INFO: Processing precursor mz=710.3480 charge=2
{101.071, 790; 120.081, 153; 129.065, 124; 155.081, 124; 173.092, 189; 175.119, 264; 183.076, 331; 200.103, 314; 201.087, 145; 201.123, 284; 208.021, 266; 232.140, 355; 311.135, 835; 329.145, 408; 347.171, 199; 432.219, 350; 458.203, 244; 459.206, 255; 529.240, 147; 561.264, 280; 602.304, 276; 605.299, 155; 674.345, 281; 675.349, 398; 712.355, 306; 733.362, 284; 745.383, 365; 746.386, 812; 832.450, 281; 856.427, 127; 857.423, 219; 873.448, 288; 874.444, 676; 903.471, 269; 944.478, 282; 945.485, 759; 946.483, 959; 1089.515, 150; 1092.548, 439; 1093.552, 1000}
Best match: EAQFAQALEAEGR [0.99]
Chemical formula: C60H94N18O22; Precursor error: +1.7 ppm; Bonds covered: 10 of 12; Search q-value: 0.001; Peptide ends: one end was not made by the enzyme
Annotation: 311.14 -> b3-H2O; 101.07 -> imm(Q); 329.15 -> b3; 745.38 -> y7; 232.14 -> y2; 432.22 -> y4; 183.08 -> b2-H2O; 873.45 -> y8; 944.48 -> y9; 674.35 -> y6; 561.26 -> y5; 175.12 -> y1; 458.20 -> b4-H2O; 347.17 -> int. AQF; 173.09 -> a2; 120.08 -> imm(F); 529.24 -> b5-H2O; 201.09 -> b2

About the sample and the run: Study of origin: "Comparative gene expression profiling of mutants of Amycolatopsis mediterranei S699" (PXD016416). The sample material stems from Amycolatopsis mediterranei S699. Conditions of this sample: material: cells. Proteins were subjected to digestion with trypsin. Spectrometer: Q Exactive.